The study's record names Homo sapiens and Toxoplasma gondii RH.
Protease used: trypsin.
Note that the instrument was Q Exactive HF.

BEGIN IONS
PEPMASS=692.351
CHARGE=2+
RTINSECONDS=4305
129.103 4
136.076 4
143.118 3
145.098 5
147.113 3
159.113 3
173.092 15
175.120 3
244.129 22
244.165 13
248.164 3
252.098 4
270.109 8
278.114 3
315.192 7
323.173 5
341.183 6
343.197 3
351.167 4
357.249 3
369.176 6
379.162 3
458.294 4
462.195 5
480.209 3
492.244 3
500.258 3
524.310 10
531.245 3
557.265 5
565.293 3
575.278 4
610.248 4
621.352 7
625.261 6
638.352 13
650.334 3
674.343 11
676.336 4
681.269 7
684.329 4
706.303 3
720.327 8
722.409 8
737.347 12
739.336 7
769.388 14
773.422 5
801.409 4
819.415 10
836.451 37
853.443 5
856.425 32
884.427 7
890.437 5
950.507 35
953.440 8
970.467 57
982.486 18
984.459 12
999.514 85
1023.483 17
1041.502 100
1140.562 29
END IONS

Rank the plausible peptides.
TAAVANSMNYLTK, 99%

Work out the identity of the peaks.
y1 = 147.113 | y2 = 248.164 | y4 = 524.310 | y5 = 638.352 | y6 = 769.388 | y7 = 856.425 | y8 = 970.467 | y9 = 1041.502 | y10 = 1140.562 | b2 = 173.092 | b3 = 244.129 | b4 = 343.197 | y1-H2O = 129.103 | y8-NH3 = 953.440 | y9-H2O = 1023.483 | a2 = 145.098 | NY internal = 278.114 | NYLT internal = 492.244 | immonium Y = 136.076